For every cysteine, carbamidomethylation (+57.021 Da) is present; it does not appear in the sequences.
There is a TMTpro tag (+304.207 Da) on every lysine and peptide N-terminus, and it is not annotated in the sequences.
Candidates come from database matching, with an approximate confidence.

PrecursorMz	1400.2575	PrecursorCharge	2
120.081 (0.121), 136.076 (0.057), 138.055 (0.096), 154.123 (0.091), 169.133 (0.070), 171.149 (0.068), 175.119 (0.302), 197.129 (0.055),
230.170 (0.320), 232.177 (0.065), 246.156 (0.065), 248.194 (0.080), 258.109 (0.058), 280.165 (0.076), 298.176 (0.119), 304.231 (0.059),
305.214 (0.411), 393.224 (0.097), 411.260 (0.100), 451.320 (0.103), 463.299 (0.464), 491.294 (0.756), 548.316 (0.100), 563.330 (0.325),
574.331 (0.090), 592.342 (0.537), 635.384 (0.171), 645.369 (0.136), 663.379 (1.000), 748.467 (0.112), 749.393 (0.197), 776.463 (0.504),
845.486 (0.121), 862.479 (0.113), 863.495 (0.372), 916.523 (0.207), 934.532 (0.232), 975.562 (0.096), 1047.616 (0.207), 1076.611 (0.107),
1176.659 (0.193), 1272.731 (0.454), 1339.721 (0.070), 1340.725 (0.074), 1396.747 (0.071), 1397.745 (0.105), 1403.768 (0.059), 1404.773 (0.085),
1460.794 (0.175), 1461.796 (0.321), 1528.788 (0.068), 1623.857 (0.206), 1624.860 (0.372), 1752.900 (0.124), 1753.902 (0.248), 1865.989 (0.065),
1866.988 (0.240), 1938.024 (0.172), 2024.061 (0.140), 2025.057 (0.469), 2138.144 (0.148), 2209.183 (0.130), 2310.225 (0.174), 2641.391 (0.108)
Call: WTAISALEYGMPVTLIGEAVFAR
Estimated confidence: high
Modifications: only the fixed ones | Precursor mass error: +0.1 ppm | Intensity explained: 79% | Source protein: 6-phosphogluconate dehydrogenase, decarboxylating (Pgd, Q9DCD0) | Taxon: Mus musculus | Stretches of unproven order: P12-V13, G17-E18, A19-V20
What each peak is: [(120.081, "imm F"), (136.076, "imm Y"), (169.133, "internal-PV-CO"), (175.119, "y1"), (197.129, "internal-PV"), (246.156, "y2"), (258.109, "internal-GEA"), (280.165, "internal-PVT-H2O"), (298.176, "internal-PVT"), (305.214, "intact tag"), (393.224, "y3"), (411.260, "internal-PVTL"), (463.299, "a1"), (491.294, "b1"), (563.330, "y5"), (574.331, "b2-H2O"), (592.342, "b2"), (635.384, "a3"), (645.369, "b3-H2O"), (663.379, "b3"), (748.467, "a4"), (749.393, "y7"), (776.463, "b4"), (845.486, "b5-H2O"), (862.479, "y8"), (863.495, "b5"), (916.523, "b6-H2O"), (934.532, "b6"), (975.562, "y9"), (1047.616, "b7"), (1076.611, "y10"), (1176.659, "b8"), (1272.731, "y12"), (1339.721, "b9"), (1340.725, "b9 isotope"), (1396.747, "b10"), (1397.745, "b10 isotope"), (1403.768, "y13"), (1404.773, "y13 isotope"), (1460.794, "y14"), (1623.857, "y15"), (1624.860, "y15 isotope"), (1752.900, "y16"), (1753.902, "y16 isotope"), (1865.989, "y17"), (1938.024, "b15"), (2024.061, "y19")]

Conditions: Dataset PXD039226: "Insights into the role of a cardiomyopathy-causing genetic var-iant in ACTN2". Species of origin: Mus musculus. Conditions of this sample: strain: C57BL/6J; material: embryonic heart ventricle; time: embryonic day 15.5; multiplexed genotypes: wild type and homozygous Actn2 p.Met228Thr (6 each). The peptides come from proteins digested with trypsin. The instrument in this experiment was Q Exactive HF.